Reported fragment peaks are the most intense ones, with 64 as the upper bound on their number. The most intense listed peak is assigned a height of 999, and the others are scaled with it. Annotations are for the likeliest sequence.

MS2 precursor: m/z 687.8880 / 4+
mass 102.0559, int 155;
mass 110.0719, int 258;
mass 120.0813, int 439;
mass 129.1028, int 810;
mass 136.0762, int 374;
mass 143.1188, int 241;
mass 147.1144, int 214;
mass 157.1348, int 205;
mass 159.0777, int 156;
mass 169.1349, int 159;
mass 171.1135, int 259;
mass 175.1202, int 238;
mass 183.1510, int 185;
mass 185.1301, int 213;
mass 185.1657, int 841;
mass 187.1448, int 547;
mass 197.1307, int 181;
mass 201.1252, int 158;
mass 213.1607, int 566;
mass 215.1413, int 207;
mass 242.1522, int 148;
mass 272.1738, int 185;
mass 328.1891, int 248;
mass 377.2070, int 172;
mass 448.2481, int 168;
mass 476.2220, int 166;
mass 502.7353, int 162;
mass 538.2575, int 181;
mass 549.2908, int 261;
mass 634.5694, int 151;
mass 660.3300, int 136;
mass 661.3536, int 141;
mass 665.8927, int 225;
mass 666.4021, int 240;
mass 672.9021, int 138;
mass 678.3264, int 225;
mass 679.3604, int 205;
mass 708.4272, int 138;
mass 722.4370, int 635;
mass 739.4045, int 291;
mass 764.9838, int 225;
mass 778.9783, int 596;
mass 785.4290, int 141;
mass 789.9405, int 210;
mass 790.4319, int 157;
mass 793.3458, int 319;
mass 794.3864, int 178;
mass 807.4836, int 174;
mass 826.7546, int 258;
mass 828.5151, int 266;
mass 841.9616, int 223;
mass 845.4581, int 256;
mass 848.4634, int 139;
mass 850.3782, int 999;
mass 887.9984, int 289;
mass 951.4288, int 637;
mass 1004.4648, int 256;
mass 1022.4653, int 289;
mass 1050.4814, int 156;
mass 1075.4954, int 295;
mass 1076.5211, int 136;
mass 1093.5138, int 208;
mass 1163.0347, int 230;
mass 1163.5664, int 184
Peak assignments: E immonium 102.06, y1-H2O 129.10, Y immonium 136.08, internal IG-CO 143.12, y1 147.11, internal IA-CO 157.13, internal TG 159.08, internal IG 171.11, internal IA 185.13, a2 185.17, b2 213.16, internal AIG 242.15, b3 328.19, y3 377.21, y4 448.25, y9(2+) 476.22, y10-H2O(2+) 502.74, y11-H2O(2+) 538.26, y5 549.29, y6-H2O 660.33, y6 678.33, b13(2+) 722.44, b14(2+) 778.98, y7 793.35, b15(2+) 828.52, b7 848.46, y8 850.38, y9 951.43, y10-H2O 1004.46, y10 1022.47, y11-H2O 1075.50, y11 1093.51
Top hit: VLDYKTQKLIAIGIVAATGDETATEK - very strong
PTMs: none; Precursor mass error: +9.9 ppm; Cleavages seen: 15 of 25; Protein match: Carboxymuconolactone decarboxylase-like domain-containing protein (MMP1156, Q6LY37); Observed mass: 2747.523 Da; Order not fixed by the main ion series: V1-L2, Y4-Q7, K8-G13, T24-E25

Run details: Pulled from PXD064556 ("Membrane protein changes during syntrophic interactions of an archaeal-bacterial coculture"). Species listed for the study: Nitratidesulfovibrio vulgaris str. Hildenborough and Methanococcus maripaludis S2. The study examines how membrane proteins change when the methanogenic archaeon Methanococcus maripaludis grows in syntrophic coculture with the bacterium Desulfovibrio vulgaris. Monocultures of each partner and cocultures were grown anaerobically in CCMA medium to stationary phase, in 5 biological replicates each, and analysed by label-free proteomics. Experimental condition: material: whole cells; medium: CCMA medium, anaerobic, 37 °C; time: stationary phase. Digest: trypsin. Note that the data were acquired on Orbitrap Exploris 480 with HCD fragmentation.